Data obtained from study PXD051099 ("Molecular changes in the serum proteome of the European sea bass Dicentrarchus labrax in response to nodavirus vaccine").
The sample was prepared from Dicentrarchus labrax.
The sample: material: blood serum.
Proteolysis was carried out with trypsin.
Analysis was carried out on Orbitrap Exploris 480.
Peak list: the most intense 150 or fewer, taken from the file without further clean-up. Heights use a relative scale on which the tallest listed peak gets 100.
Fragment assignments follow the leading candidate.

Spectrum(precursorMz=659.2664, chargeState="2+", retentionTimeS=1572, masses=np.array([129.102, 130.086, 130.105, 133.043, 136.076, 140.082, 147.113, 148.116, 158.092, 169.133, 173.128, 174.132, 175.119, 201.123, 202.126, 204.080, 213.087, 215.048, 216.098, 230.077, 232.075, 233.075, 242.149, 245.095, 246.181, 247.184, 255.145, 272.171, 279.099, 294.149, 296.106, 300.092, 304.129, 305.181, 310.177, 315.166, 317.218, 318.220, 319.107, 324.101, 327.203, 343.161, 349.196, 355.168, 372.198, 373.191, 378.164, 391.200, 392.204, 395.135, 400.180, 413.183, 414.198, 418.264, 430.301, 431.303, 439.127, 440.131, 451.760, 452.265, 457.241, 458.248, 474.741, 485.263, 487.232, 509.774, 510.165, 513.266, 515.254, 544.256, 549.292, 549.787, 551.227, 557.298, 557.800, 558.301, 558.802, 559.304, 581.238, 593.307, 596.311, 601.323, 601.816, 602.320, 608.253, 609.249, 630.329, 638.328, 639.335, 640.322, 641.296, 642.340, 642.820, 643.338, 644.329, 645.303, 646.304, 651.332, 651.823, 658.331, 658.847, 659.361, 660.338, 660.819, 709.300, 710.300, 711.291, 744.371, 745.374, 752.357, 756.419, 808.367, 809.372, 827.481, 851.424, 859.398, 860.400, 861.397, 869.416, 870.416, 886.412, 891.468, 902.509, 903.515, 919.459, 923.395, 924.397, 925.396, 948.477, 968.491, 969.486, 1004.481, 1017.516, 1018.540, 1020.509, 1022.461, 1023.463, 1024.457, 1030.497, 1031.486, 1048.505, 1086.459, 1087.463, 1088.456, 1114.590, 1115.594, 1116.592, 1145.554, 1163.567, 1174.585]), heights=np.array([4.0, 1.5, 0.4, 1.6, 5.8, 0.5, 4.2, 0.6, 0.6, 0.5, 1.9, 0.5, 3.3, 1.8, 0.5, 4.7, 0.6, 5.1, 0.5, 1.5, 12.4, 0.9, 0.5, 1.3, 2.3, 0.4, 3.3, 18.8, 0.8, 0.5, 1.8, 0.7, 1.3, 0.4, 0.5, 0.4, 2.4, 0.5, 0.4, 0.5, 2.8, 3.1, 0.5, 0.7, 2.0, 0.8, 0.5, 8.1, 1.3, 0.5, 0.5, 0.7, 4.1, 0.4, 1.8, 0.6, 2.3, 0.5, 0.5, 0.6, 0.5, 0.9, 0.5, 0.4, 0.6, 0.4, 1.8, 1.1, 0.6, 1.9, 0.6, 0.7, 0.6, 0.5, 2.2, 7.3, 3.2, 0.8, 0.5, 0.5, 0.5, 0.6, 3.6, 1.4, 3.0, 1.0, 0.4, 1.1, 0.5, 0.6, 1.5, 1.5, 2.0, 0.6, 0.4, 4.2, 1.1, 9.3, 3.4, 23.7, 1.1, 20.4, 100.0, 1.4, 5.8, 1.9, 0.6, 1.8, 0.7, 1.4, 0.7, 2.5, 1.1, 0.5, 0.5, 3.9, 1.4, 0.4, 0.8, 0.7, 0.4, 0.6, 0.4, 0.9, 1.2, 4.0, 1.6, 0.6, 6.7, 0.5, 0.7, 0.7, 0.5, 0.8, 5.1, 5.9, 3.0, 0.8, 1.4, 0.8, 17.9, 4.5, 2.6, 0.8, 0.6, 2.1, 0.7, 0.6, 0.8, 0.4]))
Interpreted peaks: 129.102 y1-H2O, 130.086 y1-NH3, 130.105 y1-H2O M+1, 133.043 immonium C(cam), 136.076 immonium Y, 147.113 y1, 148.116 y1 M+1, 204.080 a2, 232.075 b2, 294.149 y2, 319.107 TGC(+57.02) internal, 327.203 y3-CH4SO, 373.191 y3-H2O, 378.164 YDV internal, 391.200 y3, 392.204 y3 M+1, 395.135 b3, 439.127 C(+57.02)YD internal, 440.131 C(+57.02)YD internal M+1, 487.232 y4-CH4SO, 510.165 b4, 544.256 y5-CH4SO, 551.227 y4, 608.253 y5, 645.303 y6-CH4SO, 646.304 y6-CH4SO M+1, 709.300 y6, 710.300 y6 M+1, 744.371 y7-CH4SO, 745.374 y7-CH4SO M+1, 808.367 y7, 809.372 y7 M+1, 859.398 y8-CH4SO, 860.400 y8-CH4SO M+1, 861.397 y8-CH4SO M+2, 923.395 y8, 924.397 y8 M+1, 925.396 y8 M+2, 1022.461 y9-CH4SO, 1023.463 y9-CH4SO M+1, 1086.459 y9, 1087.463 y9 M+1
First choice: AC(+57.02)YDVTGC(+57.02)PM(+15.99)K
Reliability: 0.99
Modified residues: carbamidomethylation on C2, carbamidomethylation on C8 and oxidation on M10
Calculated mass: 1316.5199 Da
Precursor error: -1.3 ppm
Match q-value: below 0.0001